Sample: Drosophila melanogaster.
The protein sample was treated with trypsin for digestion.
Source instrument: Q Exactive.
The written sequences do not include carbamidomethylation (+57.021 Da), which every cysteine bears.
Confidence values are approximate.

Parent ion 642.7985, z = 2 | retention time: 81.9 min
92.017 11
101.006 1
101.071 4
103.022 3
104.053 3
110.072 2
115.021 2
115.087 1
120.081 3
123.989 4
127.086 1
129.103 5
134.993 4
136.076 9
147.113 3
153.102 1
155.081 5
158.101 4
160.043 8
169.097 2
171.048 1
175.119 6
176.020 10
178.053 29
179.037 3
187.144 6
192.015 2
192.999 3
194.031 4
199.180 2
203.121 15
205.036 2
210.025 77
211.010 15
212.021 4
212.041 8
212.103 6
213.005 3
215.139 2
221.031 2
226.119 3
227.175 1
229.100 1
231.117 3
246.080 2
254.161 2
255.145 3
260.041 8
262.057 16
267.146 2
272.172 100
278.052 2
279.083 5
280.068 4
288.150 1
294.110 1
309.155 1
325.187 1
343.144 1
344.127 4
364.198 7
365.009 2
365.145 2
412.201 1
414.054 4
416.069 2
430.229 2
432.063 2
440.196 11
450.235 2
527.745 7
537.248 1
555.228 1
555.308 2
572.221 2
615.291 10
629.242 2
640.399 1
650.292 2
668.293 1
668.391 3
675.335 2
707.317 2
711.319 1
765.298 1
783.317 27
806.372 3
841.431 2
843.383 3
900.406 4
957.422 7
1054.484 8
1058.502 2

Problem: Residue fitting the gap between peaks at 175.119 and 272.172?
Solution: The two peaks differ by 97.053; this matches proline (P), residue mass 97.053.

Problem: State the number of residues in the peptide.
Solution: Length: 12 residues.

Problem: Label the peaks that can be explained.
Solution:
y1 +R	175.119
y2 +P	272.172
y5 +PMD	615.291
y7 +PM	843.383
y8 +G	900.406
y9 +G	957.422
y10 +P	1054.484
y10²⁺	527.745
b2 +MV	231.117
y2-H2O	254.161
y2-NH3	255.145
a2	203.121
internal PGG	212.103
internal PGGP	309.155
internal GGPM	343.144
internal PMD	344.127
internal PGGPM	440.196
internal PGGPMP	537.248
internal PMPMD	572.221
immonium M	104.053

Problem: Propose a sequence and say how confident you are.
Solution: MVPGGPMPMDPR
Match probability: 99%

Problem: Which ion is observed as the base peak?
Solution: At m/z 272.172 the ion is y2, which denotes the last 2 residues (PR), charge 1+.

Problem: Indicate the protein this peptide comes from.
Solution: RE27227p (CstF64, Q86NL1), residues 258 to 269; it is shared, with other genes numbering 1.

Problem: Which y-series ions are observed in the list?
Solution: y1, y2, y5, y7, y8, y9 and y10.

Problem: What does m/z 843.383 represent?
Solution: m/z 843.383 is assigned as y7, that is, the last 7 residues (PMPMDPR), charge 1+.